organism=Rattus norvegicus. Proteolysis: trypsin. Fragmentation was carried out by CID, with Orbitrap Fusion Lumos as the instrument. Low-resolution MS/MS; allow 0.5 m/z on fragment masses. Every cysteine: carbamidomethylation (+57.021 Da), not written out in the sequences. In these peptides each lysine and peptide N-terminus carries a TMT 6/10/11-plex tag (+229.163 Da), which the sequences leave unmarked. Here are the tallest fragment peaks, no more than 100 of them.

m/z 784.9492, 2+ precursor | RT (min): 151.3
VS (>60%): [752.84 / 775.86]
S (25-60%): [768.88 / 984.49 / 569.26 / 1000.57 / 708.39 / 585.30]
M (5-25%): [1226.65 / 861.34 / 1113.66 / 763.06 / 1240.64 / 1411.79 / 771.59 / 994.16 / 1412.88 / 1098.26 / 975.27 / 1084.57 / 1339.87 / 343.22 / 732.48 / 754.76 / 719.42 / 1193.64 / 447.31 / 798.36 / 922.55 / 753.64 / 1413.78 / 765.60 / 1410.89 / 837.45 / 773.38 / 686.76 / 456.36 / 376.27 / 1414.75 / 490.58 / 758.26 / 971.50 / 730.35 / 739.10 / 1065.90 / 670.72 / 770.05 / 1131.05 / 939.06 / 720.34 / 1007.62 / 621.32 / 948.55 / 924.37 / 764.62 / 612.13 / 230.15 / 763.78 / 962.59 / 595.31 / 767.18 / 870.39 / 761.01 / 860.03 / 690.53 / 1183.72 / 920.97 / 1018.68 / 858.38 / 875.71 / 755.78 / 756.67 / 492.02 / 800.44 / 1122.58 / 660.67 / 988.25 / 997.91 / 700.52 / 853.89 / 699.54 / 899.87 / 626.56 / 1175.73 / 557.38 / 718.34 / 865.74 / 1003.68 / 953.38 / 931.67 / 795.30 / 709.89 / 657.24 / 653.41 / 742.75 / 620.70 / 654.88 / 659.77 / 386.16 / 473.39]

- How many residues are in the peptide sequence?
  10 amino acid residues.

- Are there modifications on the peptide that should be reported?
  No reportable modification.

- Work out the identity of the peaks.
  [(343.22, "b1"), (376.27, "y1"), (447.31, "y2"), (456.36, "b2"), (557.38, "a3"), (585.30, "b3"), (621.32, "y4"), (708.39, "y5"), (732.48, "b4"), (775.86, "p-H2O++"), (837.45, "y6"), (861.34, "b5"), (948.55, "b6"), (984.49, "y7"), (1113.66, "y8"), (1122.58, "b8"), (1175.73, "b9-H2O"), (1193.64, "b9"), (1226.65, "y9")]

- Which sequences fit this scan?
  LLEFESSSAK
Confidence: 99%

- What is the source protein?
  Peroxisomal 2,4-dienoyl-CoA reductase [(3E)-enoyl-CoA-producing] (Decr2, Q9Z2M4), residues 282 to 291 (other genes whose proteins hold it: 1).

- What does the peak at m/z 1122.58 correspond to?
  The signal at m/z 1122.58 is annotated b8: the first 8 residues (LLEFESSS), charge 1+.

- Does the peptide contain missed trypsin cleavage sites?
  Zero.

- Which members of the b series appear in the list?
  b1, b2, b3, b4, b5, b6, b8 and b9.